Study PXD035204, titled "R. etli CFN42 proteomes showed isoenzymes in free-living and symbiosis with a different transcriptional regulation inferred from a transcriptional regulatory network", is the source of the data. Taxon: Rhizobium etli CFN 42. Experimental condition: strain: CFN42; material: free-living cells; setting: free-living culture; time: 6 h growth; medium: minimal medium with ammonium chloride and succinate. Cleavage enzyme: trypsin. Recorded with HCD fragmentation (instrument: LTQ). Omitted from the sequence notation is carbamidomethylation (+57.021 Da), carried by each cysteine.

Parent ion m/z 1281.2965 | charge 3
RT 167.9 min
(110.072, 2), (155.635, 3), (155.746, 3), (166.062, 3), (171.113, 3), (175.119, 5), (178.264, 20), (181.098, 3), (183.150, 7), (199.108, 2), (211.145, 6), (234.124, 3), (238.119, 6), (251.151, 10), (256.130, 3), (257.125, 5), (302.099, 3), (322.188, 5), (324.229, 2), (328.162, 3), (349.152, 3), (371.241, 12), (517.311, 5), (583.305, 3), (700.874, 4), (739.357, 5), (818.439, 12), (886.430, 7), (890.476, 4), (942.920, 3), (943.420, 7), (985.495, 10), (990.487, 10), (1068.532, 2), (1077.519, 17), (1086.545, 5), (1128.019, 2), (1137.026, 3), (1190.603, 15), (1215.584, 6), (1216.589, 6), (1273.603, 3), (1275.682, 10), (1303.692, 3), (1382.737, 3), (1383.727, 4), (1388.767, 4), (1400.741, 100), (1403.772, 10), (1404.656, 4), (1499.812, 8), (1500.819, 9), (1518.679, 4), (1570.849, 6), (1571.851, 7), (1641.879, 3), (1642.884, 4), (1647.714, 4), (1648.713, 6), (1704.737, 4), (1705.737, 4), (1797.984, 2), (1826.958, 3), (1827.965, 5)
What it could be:
* IAGCTVHFVTEGMDEGPTIGQAAVPILSGDTAESLAAR - 99%
Mods: only the fixed ones
Share of listed intensity explained: 74%
Bonds covered: 20 of 37
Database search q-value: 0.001
Neutral mass: 3840.868 Da
Assigned peaks: 110.072 imm. H | 171.113 internal-IG | 175.119 y1 | 181.098 internal-PT-H2O | 183.150 internal-PI-CO | 199.108 internal-PT | 211.145 internal-PI | 238.119 internal-GPT-H2O | 256.130 internal-GPT | 257.125 internal-GQA | 302.099 internal-DEG | 324.229 internal-PIL | 328.162 internal-GQAA | 517.311 y5 | 700.874 y14²⁺ | 739.357 b7 | 818.439 y8 | 886.430 b8 | 942.920 b18-H2O²⁺ | 985.495 b9 | 990.487 y10 | 1068.532 b10-H2O | 1077.519 y11 | 1086.545 b10 | 1128.019 b22-NH3²⁺ | 1190.603 y12 | 1215.584 b11 | 1216.589 b11 isotope | 1303.692 y13 | 1382.737 y14-H2O | 1400.741 y14 | 1499.812 y15 | 1500.819 y15 isotope | 1518.679 b14 | 1570.849 y16 | 1571.851 y16 isotope | 1641.879 y17 | 1642.884 y17 isotope | 1647.714 b15 | 1648.713 b15 isotope | 1704.737 b16 | 1705.737 b16 isotope | 1826.958 y19 | 1827.965 y19 isotope